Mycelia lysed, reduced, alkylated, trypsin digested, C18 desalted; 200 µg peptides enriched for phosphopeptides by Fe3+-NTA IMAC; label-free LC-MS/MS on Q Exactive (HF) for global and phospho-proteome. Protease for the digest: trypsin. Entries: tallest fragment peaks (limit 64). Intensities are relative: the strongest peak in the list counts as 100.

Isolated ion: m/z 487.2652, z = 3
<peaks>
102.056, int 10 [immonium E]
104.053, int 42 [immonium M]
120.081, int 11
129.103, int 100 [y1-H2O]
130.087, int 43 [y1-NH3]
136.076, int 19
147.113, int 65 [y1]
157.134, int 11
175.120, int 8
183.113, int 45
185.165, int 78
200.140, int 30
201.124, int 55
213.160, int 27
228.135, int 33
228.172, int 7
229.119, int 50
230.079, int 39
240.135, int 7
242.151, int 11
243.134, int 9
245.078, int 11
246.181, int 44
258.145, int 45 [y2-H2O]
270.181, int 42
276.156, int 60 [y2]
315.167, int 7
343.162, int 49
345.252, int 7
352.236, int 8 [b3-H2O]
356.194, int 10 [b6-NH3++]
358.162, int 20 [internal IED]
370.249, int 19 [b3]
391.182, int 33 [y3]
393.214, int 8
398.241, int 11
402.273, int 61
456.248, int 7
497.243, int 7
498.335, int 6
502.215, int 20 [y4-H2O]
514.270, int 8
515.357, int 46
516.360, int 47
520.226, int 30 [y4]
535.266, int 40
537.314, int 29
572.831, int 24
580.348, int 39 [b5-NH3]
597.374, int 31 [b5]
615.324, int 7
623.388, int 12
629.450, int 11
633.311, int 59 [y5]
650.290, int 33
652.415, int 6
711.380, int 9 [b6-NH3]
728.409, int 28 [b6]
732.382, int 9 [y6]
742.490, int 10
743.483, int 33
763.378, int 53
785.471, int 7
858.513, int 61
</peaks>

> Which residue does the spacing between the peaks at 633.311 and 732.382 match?
The distance between the peaks is 99.071, which fits the residue mass of valine (V), 99.068.

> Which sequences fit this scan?
* KLQINMVIEDEK [0.99]